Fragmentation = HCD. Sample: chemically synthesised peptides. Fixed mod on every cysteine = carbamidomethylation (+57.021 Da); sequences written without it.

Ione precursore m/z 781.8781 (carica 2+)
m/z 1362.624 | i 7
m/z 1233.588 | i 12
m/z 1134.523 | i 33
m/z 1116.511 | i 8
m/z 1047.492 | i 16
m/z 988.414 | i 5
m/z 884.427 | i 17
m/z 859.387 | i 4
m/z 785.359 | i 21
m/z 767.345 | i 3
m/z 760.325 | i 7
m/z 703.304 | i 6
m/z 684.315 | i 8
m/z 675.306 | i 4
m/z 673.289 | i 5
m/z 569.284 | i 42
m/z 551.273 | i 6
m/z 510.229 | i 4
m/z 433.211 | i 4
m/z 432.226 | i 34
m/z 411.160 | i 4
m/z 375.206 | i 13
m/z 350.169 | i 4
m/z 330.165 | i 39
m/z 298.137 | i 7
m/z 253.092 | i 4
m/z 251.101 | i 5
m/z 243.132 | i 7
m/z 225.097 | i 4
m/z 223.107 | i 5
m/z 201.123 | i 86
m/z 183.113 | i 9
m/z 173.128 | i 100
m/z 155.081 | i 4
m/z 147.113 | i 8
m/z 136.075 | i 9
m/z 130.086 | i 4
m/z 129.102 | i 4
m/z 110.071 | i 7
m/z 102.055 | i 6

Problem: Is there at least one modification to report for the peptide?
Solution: No modifications to list.

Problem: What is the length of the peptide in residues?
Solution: 14 residues long.

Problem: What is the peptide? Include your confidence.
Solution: SLEVSYVTDHGPMK (very strong, 99%)

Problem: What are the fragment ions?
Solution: 147.11 -> y1, 375.21 -> y3, 432.23 -> y4, 569.28 -> y5, 684.32 -> y6, 785.36 -> y7, 884.43 -> y8, 1047.49 -> y9, 1134.52 -> y10, 1233.59 -> y11, 1362.62 -> y12, 201.12 -> b2, 330.17 -> b3, 129.10 -> y1-18, 130.09 -> y1-17, 767.35 -> y7-18, 1116.51 -> y10-18, 183.11 -> b2-18, 173.13 -> a2, 155.08 -> internal GP, 223.11 -> internal SY-28, 225.10 -> internal DH-28, 243.13 -> internal LE, 251.10 -> internal SY, 253.09 -> internal DH, 350.17 -> internal VSY, 411.16 -> internal TDHG, 102.06 -> immonium E, 110.07 -> immonium H, 136.08 -> immonium Y

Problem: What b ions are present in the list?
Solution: b2 and b3.

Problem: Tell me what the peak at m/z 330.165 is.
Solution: You are looking at b3 at m/z 330.165, which corresponds to the first 3 residues (SLE), charge 1+.

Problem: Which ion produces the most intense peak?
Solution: That peak, m/z 173.128, is a2: the first 2 residues (SL), charge 1+, minus CO.